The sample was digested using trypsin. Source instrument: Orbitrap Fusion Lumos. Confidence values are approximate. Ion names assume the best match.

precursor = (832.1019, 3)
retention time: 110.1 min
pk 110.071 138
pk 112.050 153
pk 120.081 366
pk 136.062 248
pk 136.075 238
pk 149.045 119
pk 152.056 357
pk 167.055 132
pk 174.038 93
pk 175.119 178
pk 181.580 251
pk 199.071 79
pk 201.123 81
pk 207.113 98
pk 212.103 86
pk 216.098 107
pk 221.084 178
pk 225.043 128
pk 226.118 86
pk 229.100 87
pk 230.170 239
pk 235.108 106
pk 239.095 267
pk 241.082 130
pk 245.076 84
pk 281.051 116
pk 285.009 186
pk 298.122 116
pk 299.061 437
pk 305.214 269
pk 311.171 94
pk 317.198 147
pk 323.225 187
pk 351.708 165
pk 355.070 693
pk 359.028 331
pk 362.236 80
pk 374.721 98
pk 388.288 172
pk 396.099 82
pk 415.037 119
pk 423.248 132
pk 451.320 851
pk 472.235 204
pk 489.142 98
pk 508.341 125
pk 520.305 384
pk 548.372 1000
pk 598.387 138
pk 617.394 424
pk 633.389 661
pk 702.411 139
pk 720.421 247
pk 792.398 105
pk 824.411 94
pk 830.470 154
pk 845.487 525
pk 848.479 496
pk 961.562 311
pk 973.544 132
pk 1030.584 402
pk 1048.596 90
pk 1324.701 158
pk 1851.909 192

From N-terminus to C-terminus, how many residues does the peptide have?
It has 18 residues.

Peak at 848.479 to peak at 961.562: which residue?
A gap of 113.083 fits leucine or isoleucine (L/I), residue mass 113.084.

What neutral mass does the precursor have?
(m/z − 1.00728) × 3 = 2493.284 Da.

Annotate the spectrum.
451.320: y1; 548.372: y2; 472.235: y5²⁺; 362.236: b1; 520.305: b3; 633.389: b4; 720.421: b5; 848.479: b6; 961.562: b7; 1048.596: b8; 1324.701: b10; 617.394: y3-H3PO4; 374.721: y4-H3PO4²⁺; 845.487: y5-H3PO4; 423.248: y5-H3PO4²⁺; 973.544: y7-H3PO4; 702.411: b5-H2O; 830.470: b6-H2O; 1030.584: b8-H2O; 201.123: int. LS; 207.113: int. SF-CO; 216.098: int. SQ; 226.118: int. GAP; 229.100: int. PM; 235.108: int. SF; 396.099: int. PMS(+79.97); 120.081: Imm-F; 305.214: tag ion

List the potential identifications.
(+304.21)-GSALSQLSFEVGAPMS(+79.97)PK(+304.21) (99%)

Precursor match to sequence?
The calculated m/z comes out at 832.1018, for an error of +0.1 ppm.

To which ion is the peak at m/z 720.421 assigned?
What appears at m/z 720.421 is b5, namely the first 5 residues (GSALS), charge 1+.

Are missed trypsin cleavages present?
Count: 0.